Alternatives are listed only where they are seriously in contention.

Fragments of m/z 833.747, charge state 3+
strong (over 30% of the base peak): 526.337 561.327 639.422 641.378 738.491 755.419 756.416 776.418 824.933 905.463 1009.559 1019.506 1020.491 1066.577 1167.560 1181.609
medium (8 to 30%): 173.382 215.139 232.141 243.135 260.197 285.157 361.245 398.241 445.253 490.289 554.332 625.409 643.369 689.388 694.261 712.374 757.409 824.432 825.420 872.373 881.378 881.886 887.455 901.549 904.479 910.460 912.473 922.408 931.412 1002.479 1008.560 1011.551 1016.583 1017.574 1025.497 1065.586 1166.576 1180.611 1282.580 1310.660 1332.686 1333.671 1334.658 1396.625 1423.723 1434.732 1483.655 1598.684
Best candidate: IKNVAIVYDSNDFDQ[Deamidated]SQAETLK
Assignment confidence: 0.80
Other possibilities: IKNVAIVYDSN[Deamidated]DFDQSQAETLK (0.10)
The doubt is over which residue is modified.
Source protein: Leucine-specific-binding protein (livK, A0A0D8FQH3)
Organism: Ferrimicrobium acidiphilum
Precursor neutral mass: 2498.219 Da
Ions assigned (first sequence):
y9: 1020.491
y7: 776.418
b6: 639.422
b7: 738.491
y8: 905.463
y10: 1167.560
y5: 561.327
b5: 526.337
y3: 361.245
y11: 1282.580
y6: 689.388
y15^2+ iso1: 881.886
y12: 1396.625
y4: 490.289
y15^2+: 881.378
y13: 1483.655
b8: 901.549
y8-18: 887.455
b9: 1016.583
y9-18: 1002.479
y14: 1598.684
b12: 1332.686
y15-18^2+: 872.373
NVAI internal: 398.241
y2: 260.197
NVA internal: 285.157
TL internal: 215.139
y16-17^2+: 922.408

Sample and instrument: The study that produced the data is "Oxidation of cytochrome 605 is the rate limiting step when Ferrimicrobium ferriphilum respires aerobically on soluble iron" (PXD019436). Sample from Ferrimicrobium acidiphilum DSM 19497. The study asks which respiratory proteins let the acidophilic actinobacterium Ferrimicrobium acidiphilum oxidise extracellular ferrous iron, combining in situ absorbance kinetics on intact cells with genomic and proteomic analysis. For the proteome, a single cell pellet was digested and fractionated offline into 12 fractions, each analysed by LC-MS/MS. The sample: strain: DSM 19497; material: cells. Proteolytic enzyme: trypsin. Data were collected with HCD fragmentation on Orbitrap Fusion.